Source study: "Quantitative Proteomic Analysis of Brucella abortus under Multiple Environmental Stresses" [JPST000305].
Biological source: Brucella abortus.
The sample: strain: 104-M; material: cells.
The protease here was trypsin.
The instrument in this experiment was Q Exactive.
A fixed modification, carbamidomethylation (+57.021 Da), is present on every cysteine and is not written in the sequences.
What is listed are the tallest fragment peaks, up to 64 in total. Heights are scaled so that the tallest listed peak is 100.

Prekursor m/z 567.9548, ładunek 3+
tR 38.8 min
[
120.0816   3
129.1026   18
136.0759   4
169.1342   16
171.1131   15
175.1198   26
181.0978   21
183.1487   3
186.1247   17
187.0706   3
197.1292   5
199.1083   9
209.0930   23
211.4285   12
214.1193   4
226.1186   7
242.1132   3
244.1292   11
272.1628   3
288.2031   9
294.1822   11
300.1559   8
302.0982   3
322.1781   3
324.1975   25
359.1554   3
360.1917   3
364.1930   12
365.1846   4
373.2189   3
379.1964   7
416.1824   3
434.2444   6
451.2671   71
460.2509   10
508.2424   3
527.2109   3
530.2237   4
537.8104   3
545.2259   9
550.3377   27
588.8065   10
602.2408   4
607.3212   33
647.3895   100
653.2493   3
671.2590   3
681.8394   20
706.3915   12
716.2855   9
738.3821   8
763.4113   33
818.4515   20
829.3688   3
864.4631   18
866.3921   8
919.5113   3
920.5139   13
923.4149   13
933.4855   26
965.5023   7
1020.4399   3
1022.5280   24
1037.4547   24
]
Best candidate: EPLGEDKDGNPVYLR (prob. 0.99)
Formula: C74H116N20O26
Monoisotopic mass: 1700.8370 Da
Protein match: Aconitate hydratase (acnA, Q57FS8)
Position in protein: 572-586
Protein's organism: Brucella abortus
Precursor neutral mass: 1700.843 Da
Residues the ladder does not order: E1-P2, G4-E5, D6-K7, G9-N10
Peak labels: Imm-Y at 136.0759, internal PV-CO at 169.1342, internal LG at 171.1131, y1 at 175.1198, internal GE at 187.0706, internal PV at 197.1292, a2 at 199.1083, b2-H2O at 209.0930, internal DK at 244.1292, y2 at 288.2031, internal LGE at 300.1559, internal GED at 302.0982, b3-H2O at 322.1781, y5^2+ at 324.1975, internal DKD at 359.1554, internal PVY at 360.1917, b4-H2O at 379.1964, internal DKDG at 416.1824, y3-NH3 at 434.2444, y3 at 451.2671, b5-H2O at 508.2424, y4 at 550.3377, y10^2+ at 588.8065, y5 at 647.3895, y12^2+ at 681.8394, y13^2+ at 738.3821, y7 at 818.4515, b8-H2O at 866.3921, b9-H2O at 923.4149, y8 at 933.4855, b10-H2O at 1037.4547